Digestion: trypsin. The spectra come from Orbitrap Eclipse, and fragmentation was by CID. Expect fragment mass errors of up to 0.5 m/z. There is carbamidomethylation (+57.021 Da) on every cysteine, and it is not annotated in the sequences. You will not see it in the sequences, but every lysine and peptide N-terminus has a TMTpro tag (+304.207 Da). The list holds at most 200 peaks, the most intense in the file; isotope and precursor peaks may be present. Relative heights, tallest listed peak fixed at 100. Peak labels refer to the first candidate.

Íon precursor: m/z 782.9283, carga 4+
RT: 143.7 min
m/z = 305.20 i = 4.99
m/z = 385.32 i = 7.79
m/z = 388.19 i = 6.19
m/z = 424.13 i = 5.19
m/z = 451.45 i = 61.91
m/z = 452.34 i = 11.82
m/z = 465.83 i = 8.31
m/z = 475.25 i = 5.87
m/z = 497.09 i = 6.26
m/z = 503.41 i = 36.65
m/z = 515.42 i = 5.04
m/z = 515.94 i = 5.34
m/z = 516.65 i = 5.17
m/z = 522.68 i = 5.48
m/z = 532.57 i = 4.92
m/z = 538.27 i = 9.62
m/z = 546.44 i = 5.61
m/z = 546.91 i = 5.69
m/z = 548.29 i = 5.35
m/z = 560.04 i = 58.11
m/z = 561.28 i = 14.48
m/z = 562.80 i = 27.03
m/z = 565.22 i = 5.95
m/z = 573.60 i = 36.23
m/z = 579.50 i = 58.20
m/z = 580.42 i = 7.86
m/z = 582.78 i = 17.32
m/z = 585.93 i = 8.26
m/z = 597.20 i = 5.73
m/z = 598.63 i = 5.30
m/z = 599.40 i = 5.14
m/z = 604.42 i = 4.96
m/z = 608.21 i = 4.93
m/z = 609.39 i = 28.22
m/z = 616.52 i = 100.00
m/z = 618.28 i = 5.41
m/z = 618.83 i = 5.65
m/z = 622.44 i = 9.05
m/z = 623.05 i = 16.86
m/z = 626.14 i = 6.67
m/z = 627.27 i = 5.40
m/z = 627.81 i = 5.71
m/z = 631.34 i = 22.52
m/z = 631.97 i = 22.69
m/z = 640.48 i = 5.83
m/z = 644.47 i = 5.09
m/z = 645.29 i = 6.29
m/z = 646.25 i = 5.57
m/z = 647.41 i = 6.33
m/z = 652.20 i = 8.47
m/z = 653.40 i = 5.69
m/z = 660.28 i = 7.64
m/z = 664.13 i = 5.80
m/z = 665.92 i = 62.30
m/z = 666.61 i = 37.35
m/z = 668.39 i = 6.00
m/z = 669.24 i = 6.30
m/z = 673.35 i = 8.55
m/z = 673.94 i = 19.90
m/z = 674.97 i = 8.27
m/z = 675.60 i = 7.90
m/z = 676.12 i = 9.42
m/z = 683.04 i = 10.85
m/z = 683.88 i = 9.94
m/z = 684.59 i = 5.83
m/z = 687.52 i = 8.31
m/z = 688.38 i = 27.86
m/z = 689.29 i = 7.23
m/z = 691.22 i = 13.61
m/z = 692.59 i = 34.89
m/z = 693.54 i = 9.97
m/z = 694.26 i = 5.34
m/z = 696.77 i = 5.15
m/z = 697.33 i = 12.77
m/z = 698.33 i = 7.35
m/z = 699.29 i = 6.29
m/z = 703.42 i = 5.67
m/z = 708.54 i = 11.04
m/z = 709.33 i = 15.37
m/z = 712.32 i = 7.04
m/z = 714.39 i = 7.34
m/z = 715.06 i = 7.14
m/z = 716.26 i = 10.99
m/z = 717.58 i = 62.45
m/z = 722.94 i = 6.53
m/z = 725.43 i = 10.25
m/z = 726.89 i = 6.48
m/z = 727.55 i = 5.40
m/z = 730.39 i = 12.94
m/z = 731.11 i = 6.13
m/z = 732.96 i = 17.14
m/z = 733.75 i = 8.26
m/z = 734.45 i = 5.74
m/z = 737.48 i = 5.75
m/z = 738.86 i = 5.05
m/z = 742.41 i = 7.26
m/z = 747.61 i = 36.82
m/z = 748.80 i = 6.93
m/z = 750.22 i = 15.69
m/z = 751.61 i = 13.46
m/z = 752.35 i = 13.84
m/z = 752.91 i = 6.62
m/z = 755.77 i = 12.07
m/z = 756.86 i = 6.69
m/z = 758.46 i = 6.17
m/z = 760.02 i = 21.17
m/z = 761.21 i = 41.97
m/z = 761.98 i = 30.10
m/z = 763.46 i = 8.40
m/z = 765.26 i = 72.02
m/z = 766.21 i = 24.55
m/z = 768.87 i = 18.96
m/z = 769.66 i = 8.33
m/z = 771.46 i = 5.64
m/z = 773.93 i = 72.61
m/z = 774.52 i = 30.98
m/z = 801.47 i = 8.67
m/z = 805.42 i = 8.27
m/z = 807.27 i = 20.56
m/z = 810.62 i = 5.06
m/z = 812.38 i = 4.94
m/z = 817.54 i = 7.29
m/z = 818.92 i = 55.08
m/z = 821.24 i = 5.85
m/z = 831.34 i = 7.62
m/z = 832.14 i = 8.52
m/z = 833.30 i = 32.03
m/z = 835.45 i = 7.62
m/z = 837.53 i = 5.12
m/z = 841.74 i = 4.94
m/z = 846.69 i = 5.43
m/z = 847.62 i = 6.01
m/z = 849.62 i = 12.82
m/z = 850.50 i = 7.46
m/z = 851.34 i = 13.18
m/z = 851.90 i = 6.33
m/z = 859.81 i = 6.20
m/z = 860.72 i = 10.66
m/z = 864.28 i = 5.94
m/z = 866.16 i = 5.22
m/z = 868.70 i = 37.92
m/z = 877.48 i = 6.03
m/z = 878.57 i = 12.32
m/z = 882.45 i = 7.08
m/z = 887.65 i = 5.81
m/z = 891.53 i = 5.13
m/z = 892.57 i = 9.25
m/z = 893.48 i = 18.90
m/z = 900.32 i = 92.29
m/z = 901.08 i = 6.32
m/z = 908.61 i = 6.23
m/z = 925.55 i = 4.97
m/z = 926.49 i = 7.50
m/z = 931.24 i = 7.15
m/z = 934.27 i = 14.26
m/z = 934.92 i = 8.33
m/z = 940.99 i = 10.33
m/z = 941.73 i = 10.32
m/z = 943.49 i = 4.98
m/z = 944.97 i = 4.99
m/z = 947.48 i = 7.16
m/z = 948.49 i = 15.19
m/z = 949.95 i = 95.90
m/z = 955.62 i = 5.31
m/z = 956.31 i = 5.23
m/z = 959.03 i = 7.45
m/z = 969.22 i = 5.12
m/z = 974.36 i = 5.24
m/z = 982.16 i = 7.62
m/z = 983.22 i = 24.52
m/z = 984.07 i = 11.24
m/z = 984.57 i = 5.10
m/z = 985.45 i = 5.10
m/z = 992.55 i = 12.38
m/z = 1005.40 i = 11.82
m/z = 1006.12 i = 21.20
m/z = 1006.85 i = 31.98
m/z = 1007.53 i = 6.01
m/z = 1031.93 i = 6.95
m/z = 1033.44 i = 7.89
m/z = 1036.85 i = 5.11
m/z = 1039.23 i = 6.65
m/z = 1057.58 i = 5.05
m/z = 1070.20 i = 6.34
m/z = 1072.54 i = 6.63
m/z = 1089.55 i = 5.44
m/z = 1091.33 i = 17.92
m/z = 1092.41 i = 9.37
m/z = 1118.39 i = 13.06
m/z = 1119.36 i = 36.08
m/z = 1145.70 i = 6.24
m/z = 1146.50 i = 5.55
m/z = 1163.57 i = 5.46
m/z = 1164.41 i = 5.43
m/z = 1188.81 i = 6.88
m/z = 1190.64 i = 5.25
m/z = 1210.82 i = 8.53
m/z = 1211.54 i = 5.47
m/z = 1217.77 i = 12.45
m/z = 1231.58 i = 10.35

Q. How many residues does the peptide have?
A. Number of residues: 24.

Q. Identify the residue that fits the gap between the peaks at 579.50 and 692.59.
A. The difference is 113.09, which corresponds to leucine or isoleucine (L/I), residue mass 113.08.

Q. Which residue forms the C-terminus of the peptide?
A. That is lysine (K).

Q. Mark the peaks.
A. y1 (451.45); y2 (579.50); y3 (692.59); y5 (892.57); y13++ (818.92); y14++ (900.32); y16++ (1006.12); y18++ (1091.33); b5 (849.62); b6 (948.49); b13++ (833.30); b14++ (868.70); b15++ (934.27); b19++ (1119.36); y15++ or y6 (949.95); y1 M+1 (452.34); y2 M+1 (580.42); y3 M+1 (693.54); b5 M+1 (850.50)

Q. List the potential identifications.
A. DGEENVGLIVYNGAMVDVGSLLQK [very strong]

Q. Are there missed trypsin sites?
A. There are none.

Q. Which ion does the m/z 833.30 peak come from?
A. The ion observed at m/z 833.30 is b13++. It represents the first 13 residues (DGEENVGLIVYNG), charge 2+.

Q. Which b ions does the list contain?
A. b5, b6, b13, b14, b15 and b19.